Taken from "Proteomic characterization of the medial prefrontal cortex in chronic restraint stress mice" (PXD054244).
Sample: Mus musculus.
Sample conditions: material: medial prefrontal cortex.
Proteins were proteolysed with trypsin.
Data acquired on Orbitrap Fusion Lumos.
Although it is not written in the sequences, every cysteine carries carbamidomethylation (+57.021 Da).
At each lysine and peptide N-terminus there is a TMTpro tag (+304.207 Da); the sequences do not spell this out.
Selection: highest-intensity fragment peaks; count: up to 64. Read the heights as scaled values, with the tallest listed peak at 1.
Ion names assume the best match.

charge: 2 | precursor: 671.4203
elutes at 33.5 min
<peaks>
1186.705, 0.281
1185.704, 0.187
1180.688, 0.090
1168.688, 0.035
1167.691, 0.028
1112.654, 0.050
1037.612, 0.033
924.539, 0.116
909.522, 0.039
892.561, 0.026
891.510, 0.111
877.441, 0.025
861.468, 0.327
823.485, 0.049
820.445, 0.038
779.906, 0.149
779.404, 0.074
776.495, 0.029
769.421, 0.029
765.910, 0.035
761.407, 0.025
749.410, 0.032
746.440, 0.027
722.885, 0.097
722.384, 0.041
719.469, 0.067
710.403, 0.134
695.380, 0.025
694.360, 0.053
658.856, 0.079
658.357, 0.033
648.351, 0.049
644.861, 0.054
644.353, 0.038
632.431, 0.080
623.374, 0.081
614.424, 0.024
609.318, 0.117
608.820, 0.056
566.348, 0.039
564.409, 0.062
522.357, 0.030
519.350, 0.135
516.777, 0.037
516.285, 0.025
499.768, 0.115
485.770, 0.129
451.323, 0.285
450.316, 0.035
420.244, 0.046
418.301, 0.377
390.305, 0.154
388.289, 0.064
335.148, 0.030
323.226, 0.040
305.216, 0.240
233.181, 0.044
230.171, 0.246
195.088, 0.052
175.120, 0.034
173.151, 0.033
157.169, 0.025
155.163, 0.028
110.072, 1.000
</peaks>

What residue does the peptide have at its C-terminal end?
That is lysine (K).

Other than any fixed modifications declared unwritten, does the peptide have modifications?
No, nothing to report.

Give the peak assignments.
451.323: y1
566.348: y2
623.374: y3
710.403: y4
823.485: y5
924.539: y6
418.301: b1
519.350: b2
632.431: b3
719.469: b4
776.495: b5
891.510: b6
614.424: b3-H2O
390.305: a1
305.216: tag ion

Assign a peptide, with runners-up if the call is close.
ITLSGDK
Est. probability: 95%

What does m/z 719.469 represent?
The signal at m/z 719.469 is annotated b4: the first 4 residues (ITLS), charge 1+.

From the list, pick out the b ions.
b1, b2, b3, b4, b5 and b6.